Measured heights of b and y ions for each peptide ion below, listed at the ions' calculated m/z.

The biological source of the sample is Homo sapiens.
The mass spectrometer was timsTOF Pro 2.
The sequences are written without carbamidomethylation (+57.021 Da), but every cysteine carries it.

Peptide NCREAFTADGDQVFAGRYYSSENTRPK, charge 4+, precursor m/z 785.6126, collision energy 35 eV
431.182 78 b3
440.193 90 b7++
533.225 91 b9++
561.735 71 b10++
619.249 73 b11++
631.262 76 b5
683.278 92 b12++
732.812 56 b13++
744.400 45 y6
764.879 86 y13++
778.330 30 b6
831.432 69 y7
838.413 100 y14++
887.947 72 y15++
918.464 48 y8
950.415 25 b8
951.977 55 y16++
1009.490 6 y17++
1038.001 64 y18++
1065.442 48 b9
1095.514 65 y19++
1122.463 27 b10
1131.033 66 y20++
1181.557 18 y21++
1355.131 49 y24++

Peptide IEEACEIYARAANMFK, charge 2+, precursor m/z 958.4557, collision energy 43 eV
372.177 100 b3
539.265 65 y4
732.287 29 b6
837.440 41 y7
845.371 54 b7
908.477 64 y8
1008.434 34 b8
1184.625 31 y10

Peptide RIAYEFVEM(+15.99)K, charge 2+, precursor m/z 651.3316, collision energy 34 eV
294.148 100 y2
423.191 66 y3
522.259 60 y4
633.336 72 b5
780.404 47 b6
879.472 45 b7
1008.515 76 b8
1155.550 24 b9

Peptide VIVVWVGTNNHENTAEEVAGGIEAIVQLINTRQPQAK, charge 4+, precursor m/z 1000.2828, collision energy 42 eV
213.160 25 b2
312.228 50 b3
411.297 49 b4
443.261 4 y4
571.320 8 y5
584.844 16 y10++
597.376 58 b5
610.333 3 b11++
648.873 18 y11++
696.444 21 b6
698.407 13 y12++
727.421 8 y6
731.875 15 b13++
753.466 12 b7
754.949 10 y13++
782.399 10 b14++
790.468 8 y14++
817.918 11 b15++
828.469 7 y7
854.513 12 b8
854.989 12 y15++
882.439 8 b16++
911.531 16 y16++
940.042 15 y17++
942.512 8 y8
946.961 28 b17++
968.552 48 y18++
968.556 100 b9
996.495 23 b18++
1004.071 65 y19++
1032.013 9 b19++
1053.605 19 y20++
1055.596 10 y9
1060.524 9 b20++
1082.599 6 b10
1089.035 9 b21++
1118.126 14 y21++
1145.577 8 b22++
1168.680 10 y10
1182.648 10 y22++
1218.166 14 y23++
1219.658 3 b11
1268.690 10 y24++
1296.738 10 y11
1325.712 7 y25++
1348.701 6 b12
1390.233 4 y26++
1563.791 6 b14
1634.828 5 b15